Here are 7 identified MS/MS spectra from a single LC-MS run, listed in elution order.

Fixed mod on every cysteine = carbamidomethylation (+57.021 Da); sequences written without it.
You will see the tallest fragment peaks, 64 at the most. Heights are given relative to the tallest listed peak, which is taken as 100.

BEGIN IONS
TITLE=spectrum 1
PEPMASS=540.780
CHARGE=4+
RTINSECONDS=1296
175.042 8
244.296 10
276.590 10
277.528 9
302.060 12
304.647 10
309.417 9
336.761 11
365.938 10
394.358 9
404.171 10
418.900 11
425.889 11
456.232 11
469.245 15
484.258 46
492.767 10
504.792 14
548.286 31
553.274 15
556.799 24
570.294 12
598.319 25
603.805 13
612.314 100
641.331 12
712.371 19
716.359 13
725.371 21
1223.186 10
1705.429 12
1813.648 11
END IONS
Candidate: TRQNRPVDQQPQAAQASHK - 0.90
Molecular formula: C88H146N34O30
Monoisotopic mass: 2159.0944 Da
Annotation:
y(9)++	469.25
b(8)++	484.26
b(9)++	548.29
y(5)-NH3	553.27
y(5)	570.29
b(10)-NH3++	603.81
b(10)++	612.31
y(6)	641.33
y(7)	712.37
b(12)-NH3++	716.36

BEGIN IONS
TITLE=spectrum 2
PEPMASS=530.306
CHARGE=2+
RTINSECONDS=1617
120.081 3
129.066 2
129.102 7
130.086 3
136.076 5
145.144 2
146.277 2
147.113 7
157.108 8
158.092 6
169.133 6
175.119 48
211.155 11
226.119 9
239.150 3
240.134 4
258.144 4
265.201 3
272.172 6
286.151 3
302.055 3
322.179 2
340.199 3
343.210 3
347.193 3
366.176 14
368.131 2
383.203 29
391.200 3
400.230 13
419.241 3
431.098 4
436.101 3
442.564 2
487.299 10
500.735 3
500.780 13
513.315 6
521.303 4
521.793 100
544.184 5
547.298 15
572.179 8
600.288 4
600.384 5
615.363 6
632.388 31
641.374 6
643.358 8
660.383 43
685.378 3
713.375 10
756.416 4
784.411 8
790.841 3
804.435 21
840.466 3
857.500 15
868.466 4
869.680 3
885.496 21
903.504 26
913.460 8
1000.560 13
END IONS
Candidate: RVYQIPQR - 0.99
Molecular formula: C47H78N16O12
Monoisotopic mass: 1058.5985 Da
Annotation:
immonium Y	136.08
y(1)-H2O	157.11
y(1)-NH3	158.09
y(1)	175.12
int(PQ)	226.12
b(2)-NH3	239.15
y(2)-NH3	286.15
b(5)-NH3++	322.18
y(3)-NH3	383.20
int(VYQ)	391.20
y(3)	400.23
b(3)	419.24
y(4)	513.32
prec-H2O++	521.30
prec-NH3++	521.79
b(4)	547.30
a(5)	632.39
y(5)	641.37
b(5)-NH3	643.36
b(5)	660.38
y(6)	804.44
a(7)	857.50
b(7)-NH3	868.47
b(7)	885.50
y(7)	903.50

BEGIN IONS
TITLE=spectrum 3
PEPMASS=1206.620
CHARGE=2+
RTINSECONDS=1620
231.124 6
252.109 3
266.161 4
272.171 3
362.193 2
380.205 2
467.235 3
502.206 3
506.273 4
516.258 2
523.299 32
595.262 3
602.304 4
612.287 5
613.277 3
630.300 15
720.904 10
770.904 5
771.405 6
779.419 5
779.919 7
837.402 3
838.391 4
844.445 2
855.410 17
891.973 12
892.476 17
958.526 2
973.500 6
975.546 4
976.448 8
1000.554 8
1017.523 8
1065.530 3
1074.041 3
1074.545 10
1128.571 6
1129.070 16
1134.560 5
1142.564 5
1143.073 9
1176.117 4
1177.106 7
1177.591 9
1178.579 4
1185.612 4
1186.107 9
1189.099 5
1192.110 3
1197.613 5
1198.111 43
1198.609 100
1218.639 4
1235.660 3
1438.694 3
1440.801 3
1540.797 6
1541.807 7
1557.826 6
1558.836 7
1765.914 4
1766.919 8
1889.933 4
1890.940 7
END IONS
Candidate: KHNSYPQPPQPYPAQRPPGPR - 0.99
Molecular formula: C109H162N34O29
Monoisotopic mass: 2411.2247 Da
Annotation:
int(HN)	252.11
b(2)	266.16
y(2)	272.17
b(3)-H2O	362.19
b(3)	380.21
b(4)	467.24
int(HNSY)	502.21
y(5)-NH3	506.27
y(5)	523.30
a(5)	602.30
b(5)-H2O	612.29
b(5)-NH3	613.28
b(5)	630.30
y(14)-NH3++	770.90
y(14)-NH3++ iso1	771.41
y(14)++	779.42
y(14)++ iso1	779.92
b(7)-H2O	837.40
b(7)-NH3	838.39
b(7)	855.41
y(16)++	891.97
y(16)++ iso1	892.48
y(9)-NH3	958.53
y(17)++	973.50
y(9)	975.55
y(19)-NH3++	1065.53
y(19)++	1074.04
y(20)++	1142.56
y(20)++ iso1	1143.07
prec-H2O++	1197.61
prec-NH3++	1198.11
prec-NH3++ iso1	1198.61
y(11)-NH3	1218.64
y(11)	1235.66
y(14)-NH3	1540.80
y(14)-NH3 iso1	1541.81
y(14)	1557.83
y(14) iso1	1558.84
y(16)-NH3	1765.91
y(16)-NH3 iso1	1766.92
b(16)	1889.93
b(16) iso1	1890.94

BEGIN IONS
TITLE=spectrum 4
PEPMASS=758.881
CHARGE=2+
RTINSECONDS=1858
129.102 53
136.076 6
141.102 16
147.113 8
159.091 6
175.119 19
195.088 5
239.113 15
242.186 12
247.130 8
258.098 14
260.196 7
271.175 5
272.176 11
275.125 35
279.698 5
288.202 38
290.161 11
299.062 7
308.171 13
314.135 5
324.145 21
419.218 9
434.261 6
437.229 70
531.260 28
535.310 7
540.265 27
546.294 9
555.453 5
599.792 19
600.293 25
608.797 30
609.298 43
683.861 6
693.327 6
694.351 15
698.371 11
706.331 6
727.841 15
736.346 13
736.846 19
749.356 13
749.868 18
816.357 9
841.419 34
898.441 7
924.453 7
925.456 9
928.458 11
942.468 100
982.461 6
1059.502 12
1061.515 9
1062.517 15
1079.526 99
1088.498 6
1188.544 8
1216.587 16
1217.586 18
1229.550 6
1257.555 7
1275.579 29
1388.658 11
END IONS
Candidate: KLSEMTEYTSSLK - 0.90
Molecular formula: C65H109N15O24S
Monoisotopic mass: 1515.7491 Da
Annotation:
y(1)-H2O	129.10
immonium Y	136.08
y(1)	147.11
b(2)	242.19
y(2)	260.20
y(4)	434.26
y(5)	535.31
y(6)	698.37
prec-H2O++	749.87
y(8)	928.46
b(8)	982.46
y(9)	1059.50
y(10)	1188.54
b(11)	1257.56
y(11)	1275.58
y(12)	1388.66

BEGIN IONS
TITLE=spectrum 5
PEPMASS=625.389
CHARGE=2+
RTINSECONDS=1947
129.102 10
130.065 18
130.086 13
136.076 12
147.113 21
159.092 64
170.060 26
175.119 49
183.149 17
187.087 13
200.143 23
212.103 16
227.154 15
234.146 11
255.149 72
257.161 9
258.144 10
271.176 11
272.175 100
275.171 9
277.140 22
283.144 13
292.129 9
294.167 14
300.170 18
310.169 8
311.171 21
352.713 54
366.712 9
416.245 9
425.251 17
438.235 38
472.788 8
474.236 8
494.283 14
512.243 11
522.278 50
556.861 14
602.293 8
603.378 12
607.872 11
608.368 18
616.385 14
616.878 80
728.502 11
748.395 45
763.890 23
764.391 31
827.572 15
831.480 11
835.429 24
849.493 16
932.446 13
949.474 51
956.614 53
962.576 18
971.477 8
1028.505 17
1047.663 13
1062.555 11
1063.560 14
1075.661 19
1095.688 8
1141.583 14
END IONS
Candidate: HREVLLTILR - 0.99
Molecular formula: C56H100N18O14
Monoisotopic mass: 1248.7666 Da
Annotation:
y(1)	175.12
y(2)-NH3	271.18
b(2)-NH3	277.14
b(2)	294.17
b(7)-H2O++	416.25
b(7)++	425.25
b(8)-H2O++	472.79
a(4)	494.28
b(4)	522.28
y(9)++	556.86
prec-H2O++	616.39
prec-NH3++	616.88
y(6)	728.50
y(7)	827.57
b(7)-H2O	831.48
b(7)	849.49
y(8)	956.61
b(8)	962.58
a(9)	1047.66
b(9)	1075.66
y(9)-NH3	1095.69
Likely co-fragmented peptide: WLNSPNVYQK (2+), giving y(1) 147.11, y(2) 275.17, b(2) 300.17, y(3) 438.24, y(6) 748.40, y(7) 835.43, y(8) 949.47, y(9) 1062.56

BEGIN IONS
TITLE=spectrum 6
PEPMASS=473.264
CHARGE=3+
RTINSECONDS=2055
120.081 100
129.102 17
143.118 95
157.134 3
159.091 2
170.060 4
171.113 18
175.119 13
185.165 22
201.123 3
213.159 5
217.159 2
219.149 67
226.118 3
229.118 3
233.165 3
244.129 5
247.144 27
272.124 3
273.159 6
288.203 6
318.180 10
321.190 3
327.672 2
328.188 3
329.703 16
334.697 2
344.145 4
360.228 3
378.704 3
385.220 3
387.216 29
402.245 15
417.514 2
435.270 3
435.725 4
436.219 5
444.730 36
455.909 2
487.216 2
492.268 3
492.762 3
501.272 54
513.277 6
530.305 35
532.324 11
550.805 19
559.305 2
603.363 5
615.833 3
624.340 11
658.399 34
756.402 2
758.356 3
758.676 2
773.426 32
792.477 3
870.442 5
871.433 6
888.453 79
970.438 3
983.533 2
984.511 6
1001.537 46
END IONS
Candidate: GLFVIDDKQNLR - 0.99
Molecular formula: C63H104N18O19
Monoisotopic mass: 1416.7725 Da
Annotation:
immonium F	120.08
a(2)	143.12
b(2)	171.11
y(1)	175.12
int(VI-CO)	185.17
int(ID-CO)	201.12
int(VI)	213.16
int(FV-CO)	219.15
int(ID)	229.12
int(DK)	244.13
int(FV)	247.14
y(2)	288.20
b(3)	318.18
y(5)-NH3++	321.19
int(VID)	328.19
y(5)++	329.70
int(IDD)	344.15
int(LFV)	360.23
y(6)-NH3++	378.70
y(3)-NH3	385.22
y(6)++	387.22
y(3)	402.25
y(7)-H2O++	435.73
y(7)-NH3++	436.22
y(7)++	444.73
int(DDKQ)	487.22
y(8)-H2O++	492.27
y(8)-NH3++	492.76
y(8)++	501.27
y(4)-NH3	513.28
y(4)	530.31
y(9)++	550.81
y(10)-NH3++	615.83
y(10)++	624.34
y(5)	658.40
y(6)-NH3	756.40
y(6)	773.43
y(7)-H2O	870.44
y(7)-NH3	871.43
y(7)	888.45
y(8)-H2O	983.53
y(8)-NH3	984.51
y(8)	1001.54

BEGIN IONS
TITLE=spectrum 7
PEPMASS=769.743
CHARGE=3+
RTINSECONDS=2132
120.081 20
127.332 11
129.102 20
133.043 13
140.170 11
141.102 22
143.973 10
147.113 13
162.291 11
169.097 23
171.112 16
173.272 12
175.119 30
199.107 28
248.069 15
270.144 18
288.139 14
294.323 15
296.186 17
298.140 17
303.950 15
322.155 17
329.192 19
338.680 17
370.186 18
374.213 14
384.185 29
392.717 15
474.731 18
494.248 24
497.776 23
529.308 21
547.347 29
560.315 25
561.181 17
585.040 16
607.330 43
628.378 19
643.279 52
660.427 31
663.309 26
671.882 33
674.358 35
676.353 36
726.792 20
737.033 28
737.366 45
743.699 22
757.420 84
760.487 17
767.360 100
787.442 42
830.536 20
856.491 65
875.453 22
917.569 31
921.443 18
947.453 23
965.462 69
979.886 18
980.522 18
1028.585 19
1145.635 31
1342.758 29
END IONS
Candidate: RHAELCPTPAEQSAVLSLVTK - 0.90
Molecular formula: C99H167N29O32S
Monoisotopic mass: 2306.2053 Da
Annotation:
y(1)-H2O	129.10
immonium C(cam)	133.04
y(1)	147.11
int(TPA)	270.14
int(PAE)	298.14
b(6)++	384.19
b(4)	494.25
y(5)	547.35
b(5)	607.33
y(6)	660.43
y(13)++	671.88
b(6)	767.36
y(8)	830.54
y(9)	917.57
b(8)-H2O	947.45
b(8)	965.46
y(13)	1342.76

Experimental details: Protease used: trypsin. Note that the instrument was Orbitrap Fusion.